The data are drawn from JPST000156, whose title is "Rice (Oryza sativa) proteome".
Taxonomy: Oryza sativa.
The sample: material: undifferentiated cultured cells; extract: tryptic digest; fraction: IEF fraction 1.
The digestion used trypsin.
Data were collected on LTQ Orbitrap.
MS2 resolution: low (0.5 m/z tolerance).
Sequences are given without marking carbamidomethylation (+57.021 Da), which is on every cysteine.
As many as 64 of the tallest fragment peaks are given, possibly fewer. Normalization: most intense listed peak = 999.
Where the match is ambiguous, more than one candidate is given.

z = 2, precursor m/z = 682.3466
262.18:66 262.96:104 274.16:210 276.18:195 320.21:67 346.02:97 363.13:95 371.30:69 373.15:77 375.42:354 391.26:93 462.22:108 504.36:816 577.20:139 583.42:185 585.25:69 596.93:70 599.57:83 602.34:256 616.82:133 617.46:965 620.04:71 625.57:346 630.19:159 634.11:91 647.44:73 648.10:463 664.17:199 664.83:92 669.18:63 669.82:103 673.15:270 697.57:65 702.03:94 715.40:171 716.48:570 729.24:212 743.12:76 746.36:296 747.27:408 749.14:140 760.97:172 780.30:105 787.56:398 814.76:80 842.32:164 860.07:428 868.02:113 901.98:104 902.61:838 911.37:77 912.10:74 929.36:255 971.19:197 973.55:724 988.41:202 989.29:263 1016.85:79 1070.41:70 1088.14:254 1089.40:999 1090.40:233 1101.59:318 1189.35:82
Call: FDGAADAVLEVTR, high
Calculated monoisotopic mass: 1362.6779 Da
Error: +0.5 ppm
Intensity explained: 53%
Cleavages seen: 10 of 12
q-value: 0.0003
Protein: Os08g0273300 protein (Os08g0273300, A3BRE9)
Organism: Oryza sativa
Observed mass: 1362.679 Da
Peak assignments: b_2 262.96, y_2 276.18, b_3 320.21, a_4 363.13, b_4-H2O 373.15, y_3 375.42, b_4 391.26, b_5 462.22, y_4 504.36, b_6 577.20, y_5 617.46, b_7-H2O 630.19, b_7 648.10, y_6 716.48, b_8-H2O 729.24, b_8 747.27, y_7 787.56, b_9-H2O 842.32, y_8 902.61, y_9 973.55, b_10 989.29, b_11-H2O 1070.41, y_11 1101.59